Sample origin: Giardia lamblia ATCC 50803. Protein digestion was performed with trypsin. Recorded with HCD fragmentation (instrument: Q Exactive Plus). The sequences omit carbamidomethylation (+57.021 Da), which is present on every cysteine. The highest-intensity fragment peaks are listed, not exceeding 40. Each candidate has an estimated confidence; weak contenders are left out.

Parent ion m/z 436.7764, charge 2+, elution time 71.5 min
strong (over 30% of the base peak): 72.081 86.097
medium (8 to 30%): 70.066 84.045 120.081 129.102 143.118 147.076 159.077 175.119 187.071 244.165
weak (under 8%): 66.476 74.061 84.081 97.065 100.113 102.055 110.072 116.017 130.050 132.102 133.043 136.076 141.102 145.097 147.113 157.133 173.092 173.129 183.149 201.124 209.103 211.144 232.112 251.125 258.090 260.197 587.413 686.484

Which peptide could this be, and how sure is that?
- DAVTLLLK (strong, 95%)

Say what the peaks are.
86.097 [Imm-L/I], 72.081 [Imm-V], 159.077 [a_2], 187.071 [b_2], 129.102 [y_1-H2O], 74.061 [Imm-T], 84.081 [Imm-K-NH3], 147.113 [y_1], 173.129 [internal VT-CO], 587.413 [y_5], 201.124 [internal VT], 686.484 [y_6], 260.197 [y_2]

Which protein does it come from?
Ankyrin repeat protein 2 (GL50803_0016227, A8B4D8, Giardia intestinalis), residues 114 to 121.

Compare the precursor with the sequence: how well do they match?
Referenced to the computed m/z of 436.7762, the error is +0.4 ppm.